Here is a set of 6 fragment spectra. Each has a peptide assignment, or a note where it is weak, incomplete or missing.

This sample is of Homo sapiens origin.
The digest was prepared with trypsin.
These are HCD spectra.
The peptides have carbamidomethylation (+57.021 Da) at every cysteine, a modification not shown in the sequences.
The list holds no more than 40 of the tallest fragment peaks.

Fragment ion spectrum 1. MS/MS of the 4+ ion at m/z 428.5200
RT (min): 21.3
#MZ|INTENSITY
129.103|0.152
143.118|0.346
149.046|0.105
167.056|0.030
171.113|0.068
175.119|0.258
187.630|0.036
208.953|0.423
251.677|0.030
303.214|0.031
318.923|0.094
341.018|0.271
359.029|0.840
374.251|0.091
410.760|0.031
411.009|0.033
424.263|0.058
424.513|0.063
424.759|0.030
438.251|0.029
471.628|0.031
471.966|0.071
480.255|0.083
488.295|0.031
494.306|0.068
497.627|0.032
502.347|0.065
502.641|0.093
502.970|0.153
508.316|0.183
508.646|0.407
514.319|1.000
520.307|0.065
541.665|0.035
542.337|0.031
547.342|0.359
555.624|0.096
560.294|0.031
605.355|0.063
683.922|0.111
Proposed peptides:
1. AVQKLRREVEKAKR	90%
Backbone bonds with an ion: 7 of 13
Annotated peaks: 514.319: y12(3+) | 547.342: y13(3+) | 143.118: a2 | 175.119: y1 | 374.251: y3 | 171.113: b2 | 502.347: y4 | 424.513: parent-NH3(4+)+i | 605.355: b10(2+) | 424.263: parent-NH3(4+) | 187.630: y3(2+) | 411.009: y13(4+)+i | 410.760: y13(4+) | 471.628: y11(3+) | 303.214: y2 | 251.677: y4(2+)

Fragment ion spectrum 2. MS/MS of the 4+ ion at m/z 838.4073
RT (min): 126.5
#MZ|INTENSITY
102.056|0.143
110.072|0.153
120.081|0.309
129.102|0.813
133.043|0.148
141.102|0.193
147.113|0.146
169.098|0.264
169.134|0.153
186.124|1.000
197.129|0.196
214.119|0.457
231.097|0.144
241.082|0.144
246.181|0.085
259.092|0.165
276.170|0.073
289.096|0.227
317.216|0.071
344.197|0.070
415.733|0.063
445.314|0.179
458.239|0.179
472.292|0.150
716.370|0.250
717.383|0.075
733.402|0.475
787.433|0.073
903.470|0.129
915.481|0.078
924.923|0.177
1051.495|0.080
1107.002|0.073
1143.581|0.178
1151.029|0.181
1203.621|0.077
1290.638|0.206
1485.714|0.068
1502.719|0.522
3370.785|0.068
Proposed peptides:
1. KFPVFNPATEEELCQVEEGDKEDVDKAVK	90%
Backbone bonds with an ion: 10 of 28
Annotated peaks: 129.102: y1-H2O | 733.402: b6 | 120.081: immonium F | 716.370: b6-NH3 | 445.314: y4 | 458.239: internal PVFN | 472.292: b4 | 133.043: immonium C(cam) | 147.113: y1 | 102.056: immonium E | 903.470: y8 | 246.181: y2 | 1203.621: y11 | 276.170: b2 | 317.216: y3 | 344.197: internal FPV | 1485.714: b13-NH3 | 415.733: b7(2+)

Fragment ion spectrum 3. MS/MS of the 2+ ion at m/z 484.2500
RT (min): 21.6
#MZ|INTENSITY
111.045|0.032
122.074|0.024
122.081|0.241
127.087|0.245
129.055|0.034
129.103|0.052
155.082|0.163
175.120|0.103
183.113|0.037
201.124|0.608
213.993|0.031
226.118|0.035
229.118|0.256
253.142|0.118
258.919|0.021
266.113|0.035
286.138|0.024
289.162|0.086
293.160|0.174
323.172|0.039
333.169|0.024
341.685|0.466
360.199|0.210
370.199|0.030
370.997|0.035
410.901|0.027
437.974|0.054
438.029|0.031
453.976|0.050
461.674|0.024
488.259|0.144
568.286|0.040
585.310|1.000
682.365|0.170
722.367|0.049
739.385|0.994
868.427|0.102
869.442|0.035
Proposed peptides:
1. VEGPPQANR	99%
Backbone bonds with an ion: 8 of 8
Annotated peaks: 585.310: y5 | 739.385: y7 | 201.124: a2 | 341.685: y6(2+) | 229.118: b2 | 127.087: internal GP-CO | 360.199: y3 | 293.160: y5(2+) | 682.365: y6 | 155.082: internal GP | 488.259: y4 | 175.120: y1 | 868.427: y8 | 289.162: y2 | 722.367: y7-NH3 | 568.286: y5-NH3 | 323.172: internal PPQ | 226.118: internal PQ | 370.199: y7(2+) | 286.138: b3 | 333.169: y6-NH3(2+)

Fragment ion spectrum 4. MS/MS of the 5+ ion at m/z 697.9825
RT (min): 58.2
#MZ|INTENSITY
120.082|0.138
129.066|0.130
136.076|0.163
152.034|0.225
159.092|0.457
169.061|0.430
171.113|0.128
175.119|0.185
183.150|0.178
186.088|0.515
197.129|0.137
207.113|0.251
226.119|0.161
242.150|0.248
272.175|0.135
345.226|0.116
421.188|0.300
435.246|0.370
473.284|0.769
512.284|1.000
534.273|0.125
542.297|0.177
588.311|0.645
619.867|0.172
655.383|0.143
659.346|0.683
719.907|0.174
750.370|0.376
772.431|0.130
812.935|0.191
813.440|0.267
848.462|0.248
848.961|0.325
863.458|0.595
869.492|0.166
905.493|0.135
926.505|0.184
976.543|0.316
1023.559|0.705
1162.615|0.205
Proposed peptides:
1. GQPAPQPLHTLVLAAEEGALVAAVEPGPLADGAAVR	90%
Backbone bonds with an ion: 10 of 35
Annotated peaks: 512.284: y11(2+) | 473.284: y5 | 1023.559: y11 | 659.346: y7 | 588.311: y6 | 186.088: b2 | 169.061: b2-NH3 | 435.246: y9(2+) | 242.150: internal GAL | 175.119: y1 | 926.505: y10 | 869.492: y9 | 226.119: internal QP | 129.066: internal GA | 772.431: y8 | 171.113: internal VA | 345.226: y3

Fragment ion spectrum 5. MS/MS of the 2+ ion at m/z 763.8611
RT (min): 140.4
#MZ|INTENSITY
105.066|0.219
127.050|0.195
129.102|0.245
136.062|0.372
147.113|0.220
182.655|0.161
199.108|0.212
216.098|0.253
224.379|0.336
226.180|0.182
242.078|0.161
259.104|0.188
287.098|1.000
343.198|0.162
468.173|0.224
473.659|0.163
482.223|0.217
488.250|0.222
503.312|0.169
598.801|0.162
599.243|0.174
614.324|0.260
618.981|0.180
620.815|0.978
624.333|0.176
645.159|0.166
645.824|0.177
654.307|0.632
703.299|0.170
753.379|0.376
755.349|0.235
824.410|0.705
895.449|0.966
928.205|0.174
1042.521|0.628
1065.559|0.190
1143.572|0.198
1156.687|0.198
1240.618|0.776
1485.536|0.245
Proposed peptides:
1. N(+0.98)GNPTFAAVTAGYDK	80%
2. NGN(+0.98)PTFAAVTAGYDK	20%
Annotated peaks, taking the likeliest candidate: 287.098: b3 | 620.815: y12(2+) | 895.449: y9 | 1240.618: y12 | 824.410: y8 | 654.307: y6 | 1042.521: y10 | 753.379: y7 | 129.102: y1-H2O | 755.349: parent-NH3(2+) | 468.173: b5-NH3 | 488.250: internal PTFAA | 147.113: y1 | 482.223: y4 | 199.108: internal PT | 1143.572: y11 | 259.104: a3 | 703.299: b7 | 343.198: internal AAVT

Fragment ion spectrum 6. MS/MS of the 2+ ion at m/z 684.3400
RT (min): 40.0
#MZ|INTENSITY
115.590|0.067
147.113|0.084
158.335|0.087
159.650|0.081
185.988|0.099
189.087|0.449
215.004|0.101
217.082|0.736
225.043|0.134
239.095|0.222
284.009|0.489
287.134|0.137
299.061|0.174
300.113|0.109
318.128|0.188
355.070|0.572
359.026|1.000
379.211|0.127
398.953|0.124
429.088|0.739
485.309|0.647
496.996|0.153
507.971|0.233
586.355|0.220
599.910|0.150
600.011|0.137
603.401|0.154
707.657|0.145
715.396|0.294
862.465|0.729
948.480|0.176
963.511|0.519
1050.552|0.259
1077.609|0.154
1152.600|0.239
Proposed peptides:
1. SETSTFETPLGAK	99%
Backbone bonds with an ion: 8 of 12
Annotated peaks: 217.082: b2 | 862.465: y8 | 485.309: y5 | 963.511: y9 | 189.087: a2 | 715.396: y7 | 1050.552: y10 | 586.355: y6 | 318.128: b3 | 300.113: b3-H2O | 147.113: y1